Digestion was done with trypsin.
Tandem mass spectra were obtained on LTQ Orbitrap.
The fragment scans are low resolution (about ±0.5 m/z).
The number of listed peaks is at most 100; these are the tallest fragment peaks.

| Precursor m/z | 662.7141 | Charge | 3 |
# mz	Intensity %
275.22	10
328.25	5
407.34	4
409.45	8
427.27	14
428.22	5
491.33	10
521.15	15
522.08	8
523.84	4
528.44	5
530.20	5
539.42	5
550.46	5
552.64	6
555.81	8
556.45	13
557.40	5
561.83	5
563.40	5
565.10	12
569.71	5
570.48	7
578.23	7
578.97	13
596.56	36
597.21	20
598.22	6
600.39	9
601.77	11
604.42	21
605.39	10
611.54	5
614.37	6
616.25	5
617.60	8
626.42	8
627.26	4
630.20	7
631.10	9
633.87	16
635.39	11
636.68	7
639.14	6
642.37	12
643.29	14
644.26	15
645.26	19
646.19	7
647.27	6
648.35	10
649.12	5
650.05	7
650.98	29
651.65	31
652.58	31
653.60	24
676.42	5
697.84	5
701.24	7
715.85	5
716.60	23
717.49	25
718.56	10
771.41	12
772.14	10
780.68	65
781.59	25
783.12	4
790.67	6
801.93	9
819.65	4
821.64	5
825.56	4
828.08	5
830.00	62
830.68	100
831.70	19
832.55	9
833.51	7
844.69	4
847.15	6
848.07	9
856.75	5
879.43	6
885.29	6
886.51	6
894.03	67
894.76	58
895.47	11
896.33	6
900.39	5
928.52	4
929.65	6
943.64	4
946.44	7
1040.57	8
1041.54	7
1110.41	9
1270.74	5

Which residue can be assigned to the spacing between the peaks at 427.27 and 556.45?
The match is glutamate (E): gap 129.18, residue mass 129.04.

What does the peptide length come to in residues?
17 residues long.

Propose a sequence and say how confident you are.
AQKVEFENPLILLSEKK 99%

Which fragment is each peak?
275.22 = y2, 328.25 = b3, 427.27 = b4, 428.22 = b4 13C, 491.33 = y4, 521.15 = y9^2, 556.45 = b5, 557.40 = b5 13C, 578.97 = b10^2, 596.56 = y15^3, 604.42 = y5, 605.39 = y5 13C, 635.39 = b11^2, 642.37 = y11^2, 717.49 = y6, 718.56 = y6 13C, 780.68 = y13^2, 830.00 = y14^2, 830.68 = y7, 831.70 = y7 13C, 894.03 = y15^2, 928.52 = b8-18, 943.64 = y8, 946.44 = b8